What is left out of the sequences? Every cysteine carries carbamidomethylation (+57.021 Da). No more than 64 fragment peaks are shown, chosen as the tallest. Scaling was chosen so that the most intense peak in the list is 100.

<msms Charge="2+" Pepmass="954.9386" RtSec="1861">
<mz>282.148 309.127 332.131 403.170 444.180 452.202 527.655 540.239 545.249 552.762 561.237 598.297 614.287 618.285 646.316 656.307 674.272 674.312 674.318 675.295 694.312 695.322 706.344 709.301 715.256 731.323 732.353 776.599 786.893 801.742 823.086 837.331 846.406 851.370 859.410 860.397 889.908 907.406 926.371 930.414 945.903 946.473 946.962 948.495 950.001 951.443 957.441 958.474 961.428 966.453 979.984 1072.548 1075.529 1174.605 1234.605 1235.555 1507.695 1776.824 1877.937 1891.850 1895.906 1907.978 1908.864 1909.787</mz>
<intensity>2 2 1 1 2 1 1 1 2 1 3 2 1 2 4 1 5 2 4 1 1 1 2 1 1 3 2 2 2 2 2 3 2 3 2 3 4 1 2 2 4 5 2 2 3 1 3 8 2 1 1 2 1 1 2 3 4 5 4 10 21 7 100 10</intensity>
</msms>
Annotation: y4 = 444.180; y8 = 851.370; y12 = 1235.555; y12²⁺ = 618.285; b3 = 403.170; b5 = 561.237; b6 = 674.318; b17 = 1776.824; b6-H2O = 656.307; b13-NH3²⁺ = 675.295; precursor = 1908.864
Proposed peptide: CELTGIGPMVGHNVSHSN [likely]
Precursor neutral mass: 1907.863 Da

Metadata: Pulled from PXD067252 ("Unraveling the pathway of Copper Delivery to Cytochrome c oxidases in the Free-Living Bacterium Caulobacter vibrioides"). Source organism: Caulobacter vibrioides NA1000. The sample: strain: NA1000; material: whole cells. Proteolytic enzyme: trypsin. The instrument was timsTOF Pro.